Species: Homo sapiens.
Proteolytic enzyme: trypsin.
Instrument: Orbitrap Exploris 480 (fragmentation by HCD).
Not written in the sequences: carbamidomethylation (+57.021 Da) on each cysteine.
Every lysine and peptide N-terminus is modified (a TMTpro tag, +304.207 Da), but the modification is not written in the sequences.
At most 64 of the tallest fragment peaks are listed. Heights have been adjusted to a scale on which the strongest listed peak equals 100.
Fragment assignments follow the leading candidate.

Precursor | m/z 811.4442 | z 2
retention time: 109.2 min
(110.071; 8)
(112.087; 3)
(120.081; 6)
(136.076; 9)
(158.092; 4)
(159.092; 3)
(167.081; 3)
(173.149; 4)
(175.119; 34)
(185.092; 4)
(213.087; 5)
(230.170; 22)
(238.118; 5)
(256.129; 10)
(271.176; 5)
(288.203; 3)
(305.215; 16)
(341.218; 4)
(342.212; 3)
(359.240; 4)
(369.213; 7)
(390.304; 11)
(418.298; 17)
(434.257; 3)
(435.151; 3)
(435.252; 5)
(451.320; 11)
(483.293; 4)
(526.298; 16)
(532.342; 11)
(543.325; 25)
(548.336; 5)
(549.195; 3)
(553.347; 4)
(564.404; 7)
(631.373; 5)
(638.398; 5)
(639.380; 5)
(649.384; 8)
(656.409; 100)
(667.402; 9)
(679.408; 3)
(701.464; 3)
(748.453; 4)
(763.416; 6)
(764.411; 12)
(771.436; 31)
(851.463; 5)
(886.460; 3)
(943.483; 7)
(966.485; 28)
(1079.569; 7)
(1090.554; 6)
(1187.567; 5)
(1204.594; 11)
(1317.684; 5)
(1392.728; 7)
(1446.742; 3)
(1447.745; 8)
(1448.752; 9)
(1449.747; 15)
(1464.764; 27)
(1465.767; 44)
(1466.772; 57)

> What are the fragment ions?
175.119  y1
288.203  y2
359.240  y3
543.325  y5
656.409  y6
771.436  y7
886.460  y8
943.483  y9
1090.554  y10
1204.594  y11
418.298  b1
532.342  b2
679.408  b3
851.463  b5
966.485  b6
1079.569  b7
158.092  y1-NH3
271.176  y2-NH3
342.212  y3-NH3
526.298  y5-NH3
638.398  y6-H2O
639.380  y6-NH3
1187.567  y11-NH3
390.304  a1
167.081  int PS-H2O
185.092  int PS
238.118  int PSA-H2O
256.129  int PSA
369.213  int IPSA
435.151  int FGDD
112.087  imm. R-NH3
120.081  imm. F
305.215  tag ion

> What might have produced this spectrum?
LNFGDDIPSALR - almost certain

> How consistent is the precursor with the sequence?
The mass error is -3.6 ppm, as the calculated m/z is 811.4471.

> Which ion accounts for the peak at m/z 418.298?
m/z 418.298 is identified as b1, representing the first residue (L), charge 1+.

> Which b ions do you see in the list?
b1, b2, b3, b5, b6 and b7.

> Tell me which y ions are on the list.
y1, y2, y3, y5, y6, y7, y8, y9, y10 and y11.